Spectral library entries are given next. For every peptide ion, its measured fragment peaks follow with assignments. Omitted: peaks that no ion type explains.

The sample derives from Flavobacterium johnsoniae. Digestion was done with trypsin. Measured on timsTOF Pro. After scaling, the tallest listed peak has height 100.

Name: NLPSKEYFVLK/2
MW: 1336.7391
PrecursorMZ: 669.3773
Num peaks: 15
260.196 5 y2
325.189 3 b3
359.262 1 y3
412.219 2 b4
442.229 7 int. PSKE
490.241 4 b8²⁺
507.283 7 y8²⁺
612.350 5 y10²⁺
651.349 1 b6-H2O
798.436 6 y6
926.547 2 y7
979.491 1 b8
1013.562 3 y8
1110.623 100 y9
1337.747 67 prec
Reliability: 99%

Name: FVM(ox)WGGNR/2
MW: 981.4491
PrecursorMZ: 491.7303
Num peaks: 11
219.151 20 a2
346.180 9 y3
368.664 27 y6²⁺
394.179 49 b3
403.203 19 y4
459.731 13 prec-CH4SO²⁺
589.284 100 y5
637.277 10 b5
672.322 88 y6-CH4SO
736.321 95 y6
835.388 15 y7
Reliability: 99%